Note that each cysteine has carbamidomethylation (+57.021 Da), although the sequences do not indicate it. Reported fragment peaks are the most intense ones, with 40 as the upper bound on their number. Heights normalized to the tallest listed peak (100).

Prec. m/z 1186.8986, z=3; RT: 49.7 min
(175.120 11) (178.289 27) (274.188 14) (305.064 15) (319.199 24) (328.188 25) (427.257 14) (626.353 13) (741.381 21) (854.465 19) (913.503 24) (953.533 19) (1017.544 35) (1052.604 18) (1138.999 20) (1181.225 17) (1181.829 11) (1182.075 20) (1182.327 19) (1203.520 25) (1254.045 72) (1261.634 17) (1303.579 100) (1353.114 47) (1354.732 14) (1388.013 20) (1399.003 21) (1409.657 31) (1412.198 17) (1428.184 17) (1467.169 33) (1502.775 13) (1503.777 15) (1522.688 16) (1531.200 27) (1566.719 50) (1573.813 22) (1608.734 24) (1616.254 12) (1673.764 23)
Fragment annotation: [(328.188, "b3"), (427.257, "b4"), (626.353, "b6"), (741.381, "b7"), (854.465, "b8"), (913.503, "y9"), (953.533, "b9"), (1052.604, "b10"), (1138.999, "y21++"), (1181.225, "prec-NH3+++"), (1203.520, "y22++"), (1254.045, "y23++"), (1303.579, "y24++"), (1353.114, "y25++"), (1409.657, "y26++"), (1467.169, "y27++"), (1522.688, "y28-NH3++"), (1531.200, "y28++"), (1566.719, "y29++"), (1616.254, "y30++"), (1673.764, "y31++")]
ID: LVDVAQDLVVTEDDCGTHEGIM(+15.99)MTPVIEGGDVK (tentative); LVDVAQDLVVTEDDCGTHEGIMM(+15.99)TPVIEGGDVK (tentative)
Protein: DNA-directed RNA polymerase subunit beta' (rpoC, P0A8T8) | Taxon: Escherichia coli

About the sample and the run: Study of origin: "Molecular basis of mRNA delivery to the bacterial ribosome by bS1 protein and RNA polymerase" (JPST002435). Sampled organism(s): Escherichia coli. Proteins were digested with trypsin. The peptide ions were fragmented by HCD; the mass spectrometer was Orbitrap Fusion Lumos.